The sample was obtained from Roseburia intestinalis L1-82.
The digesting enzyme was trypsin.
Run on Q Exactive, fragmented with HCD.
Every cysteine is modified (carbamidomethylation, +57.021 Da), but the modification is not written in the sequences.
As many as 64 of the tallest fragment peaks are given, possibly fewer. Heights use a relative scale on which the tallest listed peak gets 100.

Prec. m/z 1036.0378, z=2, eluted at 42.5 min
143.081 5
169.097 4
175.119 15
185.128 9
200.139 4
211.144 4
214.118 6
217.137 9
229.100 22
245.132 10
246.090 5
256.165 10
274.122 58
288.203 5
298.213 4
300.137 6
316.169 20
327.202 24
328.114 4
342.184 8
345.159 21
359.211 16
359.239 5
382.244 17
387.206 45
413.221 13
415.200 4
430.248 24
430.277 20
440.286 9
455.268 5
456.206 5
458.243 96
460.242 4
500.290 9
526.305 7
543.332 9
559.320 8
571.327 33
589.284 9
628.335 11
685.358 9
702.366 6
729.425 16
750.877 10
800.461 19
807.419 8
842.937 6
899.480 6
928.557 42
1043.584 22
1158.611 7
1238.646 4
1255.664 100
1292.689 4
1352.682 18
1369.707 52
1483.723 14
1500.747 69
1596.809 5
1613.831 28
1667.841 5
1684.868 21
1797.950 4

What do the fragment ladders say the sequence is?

The neutral mass of the precursor (m/z 1036.0378, 2+) is 2070.061 Da.

y ladder, starting at 19.018 for water plus a proton, read from the C-terminus:
y1 175.119: +156.101 = R
y2 288.203: +113.084 = L/I
y3 359.239: +71.036 = A
y4 430.277: +71.038 = A
y5 559.320: +129.043 = E
y7 729.425: +170.105 = perhaps A + V, or G + L/I (order unknown)
y8 800.461: +71.036 = A
y9 928.557: +128.096 = K
y10 1043.584: +115.027 = D
y11 1158.611: +115.027 = D
y12 1255.664: +97.053 = P
y13 1369.707: +114.043 = N
y14 1500.747: +131.040 = M
y15 1613.831: +113.084 = L/I
y16 1684.868: +71.037 = A
y17 1797.950: +113.082 = L/I
Going from the last y ion to the whole peptide (MH+): 273.12 = perhaps C(+57.02) + L/I, or S + W (order unknown)

b series (read from the N-terminus; start 1.007, a proton):
b2 143.081: +142.074 = possibly A + A
b3 274.122: +131.041 = M
b4 387.206: +113.084 = L/I
b5 458.243: +71.037 = A
b6 571.327: +113.084 = L/I
b7 702.366: +131.039 = M

That gives <gap 142.074>MLALMNPDDKA<gap 170.105>EAALR; these steps do not settle the rest. L stands for leucine or isoleucine, which have the same mass.

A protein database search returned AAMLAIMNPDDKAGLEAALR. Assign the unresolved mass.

The gap of 142.074 is AA, calculated 142.074.
The gap of 170.105 is GL, calculated 170.106.
Total: 2070.060 Da calculated, 2070.061 Da from the precursor.

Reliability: 99%
Peak assignments:
1255.664 y12
458.243 b5
1500.747 y14
274.122 b3
1369.707 y13
387.206 b4
928.557 y9
571.327 b6
1613.831 y15
430.248 a5
1043.584 y10
1684.868 y16
316.169 internal AML
430.277 y4
800.461 y8
1352.682 y13-NH3
729.425 y7
359.211 a4
175.119 y1
1483.723 y14-NH3
628.335 y12^2
256.165 internal AAL
750.877 y14^2
245.132 internal ML
185.128 internal LA
685.358 y13^2
217.137 internal ML-CO
543.332 a6
559.320 y5
807.419 y15^2
1158.611 y11
702.366 b7
899.480 y17^2
842.937 y16^2
456.206 internal PDDK
246.090 internal MN
143.081 b2
288.203 y2
1667.841 y16-NH3
359.239 y3
1596.809 y15-NH3
298.213 internal LAI
200.139 internal KA
328.114 internal PDD
1238.646 y12-NH3
1797.950 y17